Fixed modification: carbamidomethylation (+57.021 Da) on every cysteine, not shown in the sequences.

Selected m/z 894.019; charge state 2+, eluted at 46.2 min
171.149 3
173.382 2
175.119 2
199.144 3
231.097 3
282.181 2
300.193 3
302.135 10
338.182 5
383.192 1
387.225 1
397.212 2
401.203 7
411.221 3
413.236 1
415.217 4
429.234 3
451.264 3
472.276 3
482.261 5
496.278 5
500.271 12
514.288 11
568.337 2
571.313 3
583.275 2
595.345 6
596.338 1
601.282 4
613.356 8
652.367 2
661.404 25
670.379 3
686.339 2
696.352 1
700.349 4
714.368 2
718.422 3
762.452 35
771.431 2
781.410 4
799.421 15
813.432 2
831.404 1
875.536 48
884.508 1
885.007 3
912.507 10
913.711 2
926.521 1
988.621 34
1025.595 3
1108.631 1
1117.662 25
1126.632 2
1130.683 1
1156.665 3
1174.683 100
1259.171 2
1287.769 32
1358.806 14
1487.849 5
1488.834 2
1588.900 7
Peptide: VVTEALGEIITPLIYR
Match probability: 99%
Mods: none | Chemical formula: C83H139N19O24 | Theoretical neutral mass: 1786.0240 Da | Intensity explained: 88% | Protein: Haloacid dehalogenase-like hydrolase (FEAC_12900, A0A0D8FUL7) | Location: 82-97 | Order not shown by the fragments: P12-L13
Assigned peaks: 1174.683 is y10; 875.536 is y7; 762.452 is y6; 988.621 is y8; 1287.769 is y11; 661.404 is y5; 1117.662 is y9; 799.421 is b8; 1358.806 is y12; 500.271 is b5; 302.135 is internal TEA; 912.507 is b9; 613.356 is b6; 1588.900 is y14; 401.203 is internal VTEA; 595.345 is b6-H2O; 1487.849 is y13; 338.182 is y2; 482.261 is b5-H2O; 781.410 is b8-H2O; 415.217 is internal TEAL; 429.234 is b4; 1156.665 is y10-H2O; 199.144 is b2; 472.276 is a5; 670.379 is b7; 1025.595 is b10; 231.097 is internal TE; 300.193 is b3; 411.221 is b4-H2O; 171.149 is a2; 451.264 is y3; 175.119 is y1; 652.367 is b7-H2O; 771.431 is a8; 1126.632 is b11; 282.181 is b3-H2O; 884.508 is a9; 1108.631 is b11-H2O

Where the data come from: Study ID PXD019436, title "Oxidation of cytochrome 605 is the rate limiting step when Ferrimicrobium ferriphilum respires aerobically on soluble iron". The sample was taken from Ferrimicrobium acidiphilum DSM 19497. The sample: strain: DSM 19497; material: cells. Protein digestion was performed with trypsin. Instrument: Orbitrap Fusion; fragmentation: HCD.